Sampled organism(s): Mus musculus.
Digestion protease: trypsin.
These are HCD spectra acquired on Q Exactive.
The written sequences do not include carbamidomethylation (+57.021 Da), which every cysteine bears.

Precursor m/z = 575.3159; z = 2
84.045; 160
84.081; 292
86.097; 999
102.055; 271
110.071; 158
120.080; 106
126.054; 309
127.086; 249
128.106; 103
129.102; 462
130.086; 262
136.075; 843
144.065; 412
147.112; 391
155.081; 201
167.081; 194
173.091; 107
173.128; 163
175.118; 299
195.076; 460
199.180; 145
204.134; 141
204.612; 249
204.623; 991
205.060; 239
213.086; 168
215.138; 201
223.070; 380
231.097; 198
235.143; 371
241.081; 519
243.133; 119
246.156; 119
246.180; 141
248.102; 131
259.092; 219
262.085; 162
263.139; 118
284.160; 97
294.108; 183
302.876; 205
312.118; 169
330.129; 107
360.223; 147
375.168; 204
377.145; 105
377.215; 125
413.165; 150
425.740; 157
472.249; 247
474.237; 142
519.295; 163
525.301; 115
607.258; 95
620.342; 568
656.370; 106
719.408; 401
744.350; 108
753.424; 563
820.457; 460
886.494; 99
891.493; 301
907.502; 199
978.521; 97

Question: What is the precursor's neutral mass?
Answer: Neutral mass: 1148.617 Da; formula: (m/z − 1.00728) × 2.

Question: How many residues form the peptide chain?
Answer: 11 residues.

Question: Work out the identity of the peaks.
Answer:
- y1, 175.118
- y2, 246.156
- y4, 472.249
- y6, 656.370
- y7, 753.424
- y7++, 377.215
- y8++, 425.740
- y9, 907.502
- b2, 243.133
- a2, 215.138
- imm(E-H2O), 84.045
- imm(L/I), 86.097
- imm(E), 102.055

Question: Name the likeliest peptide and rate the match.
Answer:
- LEGPPALPEAR (99%)

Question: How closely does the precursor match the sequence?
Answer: The calculated value is m/z 575.3168, and the resulting error is -1.5 ppm.

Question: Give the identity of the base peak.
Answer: The signal at m/z 86.097 corresponds to imm(L/I), namely the immonium ion of leucine or isoleucine.

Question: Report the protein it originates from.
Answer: Pentatricopeptide repeat-containing protein 1, mitochondrial (Ptcd1, Q8C2E4), residues 393 to 403 (shared; other genes: 1).

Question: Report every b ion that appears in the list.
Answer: b2.